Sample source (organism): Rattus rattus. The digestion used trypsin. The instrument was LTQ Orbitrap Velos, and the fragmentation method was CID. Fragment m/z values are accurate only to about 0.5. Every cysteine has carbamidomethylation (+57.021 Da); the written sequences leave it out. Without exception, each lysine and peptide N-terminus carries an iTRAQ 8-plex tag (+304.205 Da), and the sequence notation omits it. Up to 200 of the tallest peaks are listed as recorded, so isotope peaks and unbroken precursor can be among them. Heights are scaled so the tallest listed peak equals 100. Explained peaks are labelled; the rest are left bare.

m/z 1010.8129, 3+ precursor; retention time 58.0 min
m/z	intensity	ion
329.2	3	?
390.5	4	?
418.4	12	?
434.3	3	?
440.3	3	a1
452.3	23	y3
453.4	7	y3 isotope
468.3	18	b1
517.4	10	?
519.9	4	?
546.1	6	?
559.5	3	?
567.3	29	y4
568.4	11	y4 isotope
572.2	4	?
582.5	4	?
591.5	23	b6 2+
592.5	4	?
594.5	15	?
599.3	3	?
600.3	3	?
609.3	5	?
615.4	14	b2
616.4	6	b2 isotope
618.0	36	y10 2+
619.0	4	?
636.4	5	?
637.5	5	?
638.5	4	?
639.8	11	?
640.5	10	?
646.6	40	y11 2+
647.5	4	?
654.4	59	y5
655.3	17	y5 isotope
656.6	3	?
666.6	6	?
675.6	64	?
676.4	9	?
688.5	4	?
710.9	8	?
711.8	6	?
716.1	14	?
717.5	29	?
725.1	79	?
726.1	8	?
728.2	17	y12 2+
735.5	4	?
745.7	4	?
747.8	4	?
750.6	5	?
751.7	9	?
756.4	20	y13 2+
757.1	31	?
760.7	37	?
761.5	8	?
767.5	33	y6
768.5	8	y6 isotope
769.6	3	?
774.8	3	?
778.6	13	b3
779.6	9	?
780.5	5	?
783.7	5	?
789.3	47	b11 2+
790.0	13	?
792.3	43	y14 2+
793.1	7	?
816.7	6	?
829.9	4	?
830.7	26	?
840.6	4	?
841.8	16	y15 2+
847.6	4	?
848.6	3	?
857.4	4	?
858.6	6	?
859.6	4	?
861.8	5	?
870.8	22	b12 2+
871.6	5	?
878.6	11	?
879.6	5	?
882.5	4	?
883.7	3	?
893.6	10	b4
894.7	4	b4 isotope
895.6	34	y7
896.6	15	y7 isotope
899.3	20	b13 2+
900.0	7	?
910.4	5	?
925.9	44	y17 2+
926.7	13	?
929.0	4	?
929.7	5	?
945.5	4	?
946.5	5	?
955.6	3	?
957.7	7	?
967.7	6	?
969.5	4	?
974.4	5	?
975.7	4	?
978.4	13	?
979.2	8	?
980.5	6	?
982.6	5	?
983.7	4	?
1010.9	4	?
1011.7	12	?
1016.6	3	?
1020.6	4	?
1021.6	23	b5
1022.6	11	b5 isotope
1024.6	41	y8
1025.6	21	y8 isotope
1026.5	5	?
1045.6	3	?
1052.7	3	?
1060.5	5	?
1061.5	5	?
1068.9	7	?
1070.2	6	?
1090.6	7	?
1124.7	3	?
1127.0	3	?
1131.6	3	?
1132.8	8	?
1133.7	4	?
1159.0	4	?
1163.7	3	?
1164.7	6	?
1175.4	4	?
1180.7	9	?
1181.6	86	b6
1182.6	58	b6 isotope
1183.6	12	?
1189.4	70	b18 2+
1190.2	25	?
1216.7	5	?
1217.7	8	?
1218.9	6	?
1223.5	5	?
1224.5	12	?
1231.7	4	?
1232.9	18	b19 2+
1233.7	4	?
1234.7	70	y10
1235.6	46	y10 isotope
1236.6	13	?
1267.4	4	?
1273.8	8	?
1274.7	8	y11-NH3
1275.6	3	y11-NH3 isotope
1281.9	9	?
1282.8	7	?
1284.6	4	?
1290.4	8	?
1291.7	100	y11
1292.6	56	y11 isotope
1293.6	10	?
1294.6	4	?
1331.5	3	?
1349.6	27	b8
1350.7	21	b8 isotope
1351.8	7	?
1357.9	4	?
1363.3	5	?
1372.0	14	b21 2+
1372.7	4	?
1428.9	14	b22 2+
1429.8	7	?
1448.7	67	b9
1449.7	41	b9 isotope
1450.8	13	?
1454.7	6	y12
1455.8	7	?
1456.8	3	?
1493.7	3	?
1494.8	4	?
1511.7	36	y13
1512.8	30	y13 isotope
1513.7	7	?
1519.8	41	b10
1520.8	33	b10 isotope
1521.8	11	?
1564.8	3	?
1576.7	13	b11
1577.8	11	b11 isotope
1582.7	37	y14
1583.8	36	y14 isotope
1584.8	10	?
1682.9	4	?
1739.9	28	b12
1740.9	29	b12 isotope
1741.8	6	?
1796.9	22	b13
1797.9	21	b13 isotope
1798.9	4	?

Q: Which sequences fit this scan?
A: YFYDQCPAVAGYGPIEQLSDYNR - 99%

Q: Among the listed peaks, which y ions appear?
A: y3, y4, y5, y6, y7, y8, y10, y11, y12, y13, y14, y15 and y17.

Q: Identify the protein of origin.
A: Cytochrome b-c1 complex subunit 1, mitochondrial (Uqcrc1, Q68FY0, Rattus norvegicus), residues 448 to 470.

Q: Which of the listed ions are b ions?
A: b1, b2, b3, b4, b5, b6, b8, b9, b10, b11, b12, b13, b18, b19, b21 and b22.